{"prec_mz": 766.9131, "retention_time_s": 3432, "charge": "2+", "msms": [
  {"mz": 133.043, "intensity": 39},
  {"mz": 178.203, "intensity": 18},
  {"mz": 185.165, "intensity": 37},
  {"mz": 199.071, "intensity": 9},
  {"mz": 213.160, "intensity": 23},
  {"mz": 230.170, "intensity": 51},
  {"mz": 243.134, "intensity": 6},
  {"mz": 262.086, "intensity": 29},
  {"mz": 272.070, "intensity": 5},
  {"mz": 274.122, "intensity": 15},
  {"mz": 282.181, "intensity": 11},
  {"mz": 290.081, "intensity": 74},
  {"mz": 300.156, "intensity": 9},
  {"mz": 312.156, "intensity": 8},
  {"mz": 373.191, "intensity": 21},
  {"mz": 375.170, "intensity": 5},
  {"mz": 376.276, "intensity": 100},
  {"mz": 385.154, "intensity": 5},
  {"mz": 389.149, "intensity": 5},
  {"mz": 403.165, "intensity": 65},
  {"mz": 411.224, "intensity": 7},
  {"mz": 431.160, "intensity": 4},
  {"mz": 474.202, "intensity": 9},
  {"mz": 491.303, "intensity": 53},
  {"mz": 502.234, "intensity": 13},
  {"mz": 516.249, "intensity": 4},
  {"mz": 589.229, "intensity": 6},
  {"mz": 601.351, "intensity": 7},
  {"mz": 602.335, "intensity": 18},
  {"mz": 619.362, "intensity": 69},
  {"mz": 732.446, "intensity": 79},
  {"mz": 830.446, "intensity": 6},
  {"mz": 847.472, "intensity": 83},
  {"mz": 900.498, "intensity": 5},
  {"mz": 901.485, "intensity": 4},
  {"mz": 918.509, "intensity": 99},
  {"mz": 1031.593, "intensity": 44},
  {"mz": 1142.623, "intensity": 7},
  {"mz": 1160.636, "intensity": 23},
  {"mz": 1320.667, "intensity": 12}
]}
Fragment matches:
376.276  y1
491.303  y2
619.362  y3
732.446  y4
847.472  y5
918.509  y6
1031.593  y7
1160.636  y8
1320.667  y9
213.160  b2
373.191  b3
502.234  b4
601.351  y3-18
602.335  y3-17
830.446  y5-17
900.498  y6-18
901.485  y6-17
1142.623  y8-18
185.165  a2
243.134  internal EL
262.086  internal C(cam)E-28
272.070  internal C(cam)E-18
274.122  internal LC(cam)
290.081  internal C(cam)E
300.156  internal LAD
385.154  internal LC(cam)E-18
403.165  internal LC(cam)E
474.202  internal C(cam)ELA
516.249  internal LC(cam)EL
133.043  C(cam) immonium
230.170  tag ion
Candidate sequences:
#1 VLC(cam)ELADLQDK(tmt) | almost certain
Modified residues: carbamidomethylation on C3 and a TMT 6/10/11-plex tag on K11 | Calculated monoisotopic mass: 1531.8119 Da | Protein: T-complex protein 1 subunit alpha (Tcp1, P11983)

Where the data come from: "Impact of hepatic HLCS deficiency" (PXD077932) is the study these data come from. Taxonomy: Mus musculus. Sample conditions: run type: fraction series; material: liver; genotype: Hlcs floxed; time: 24 h fasted; tmt mix: eGFP-injected control and iCre-injected Hlcs liver knockout; fraction: 17. The digest was prepared with trypsin. The instrument was Orbitrap Fusion Lumos, and the fragmentation method was HCD.